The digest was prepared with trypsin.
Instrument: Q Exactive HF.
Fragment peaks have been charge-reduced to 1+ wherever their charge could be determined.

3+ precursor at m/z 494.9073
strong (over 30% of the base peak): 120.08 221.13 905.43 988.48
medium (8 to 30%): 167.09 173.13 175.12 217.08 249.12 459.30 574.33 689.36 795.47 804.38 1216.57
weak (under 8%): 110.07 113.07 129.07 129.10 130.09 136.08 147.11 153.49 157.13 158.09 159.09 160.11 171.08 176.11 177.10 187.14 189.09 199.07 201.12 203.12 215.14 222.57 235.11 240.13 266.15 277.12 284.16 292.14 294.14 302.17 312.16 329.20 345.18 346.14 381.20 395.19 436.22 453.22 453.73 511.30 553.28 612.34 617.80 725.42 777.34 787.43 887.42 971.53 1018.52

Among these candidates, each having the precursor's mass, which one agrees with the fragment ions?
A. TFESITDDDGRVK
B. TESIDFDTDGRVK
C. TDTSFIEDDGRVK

Chosen: A (TFESITDDDGRVK). Looking at matched b and y ions, we get 12 for A, 3 for B and 6 for C.

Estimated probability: 99%
Peak labels: 120.08 (imm F) | 129.10 (y1-H2O) | 130.09 (y1-NH3) | 147.11 (y1) | 173.13 (int SI-CO) | 187.14 (int IT-CO) | 189.09 (int ES-CO) | 199.07 (int ES-H2O) | 201.12 (int SI) | 215.14 (int IT) | 217.08 (int ES) | 221.13 (a2) | 249.12 (b2) | 277.12 (int FE) | 284.16 (int SIT-H2O) | 302.17 (int SIT) | 345.18 (y6^2) | 453.22 (y8^2) | 459.30 (y4) | 553.28 (y10^2) | 574.33 (y5) | 617.80 (y11^2) | 689.36 (y6) | 804.38 (y7) | 887.42 (y8-H2O) | 905.43 (y8) | 1018.52 (y9) | 1216.57 (y11-H2O)